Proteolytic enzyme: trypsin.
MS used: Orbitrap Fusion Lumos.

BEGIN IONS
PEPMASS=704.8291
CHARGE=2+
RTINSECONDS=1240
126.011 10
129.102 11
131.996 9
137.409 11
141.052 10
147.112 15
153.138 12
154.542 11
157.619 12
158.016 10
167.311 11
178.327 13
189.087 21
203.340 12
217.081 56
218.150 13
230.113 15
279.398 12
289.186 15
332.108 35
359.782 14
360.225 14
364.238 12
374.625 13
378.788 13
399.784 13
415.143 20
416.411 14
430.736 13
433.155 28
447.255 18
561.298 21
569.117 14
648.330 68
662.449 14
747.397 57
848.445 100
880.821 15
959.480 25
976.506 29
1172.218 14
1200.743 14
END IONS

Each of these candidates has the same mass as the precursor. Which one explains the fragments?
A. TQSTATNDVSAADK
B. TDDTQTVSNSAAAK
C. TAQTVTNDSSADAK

The answer is B, TDDTQTVSNSAAAK. Matched b and y fragment ions: 2 for A, 13 for B and 2 for C.

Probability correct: 99%
Ions assigned: 129.102 is y1-H2O | 147.112 is y1 | 189.087 is a2 | 217.081 is b2 | 218.150 is y2 | 230.113 is internal TQ | 289.186 is y3 | 332.108 is b3 | 360.225 is y4 | 415.143 is b4-H2O | 433.155 is b4 | 447.255 is y5 | 561.298 is y6 | 648.330 is y7 | 747.397 is y8 | 848.445 is y9 | 959.480 is y10-NH3 | 976.506 is y10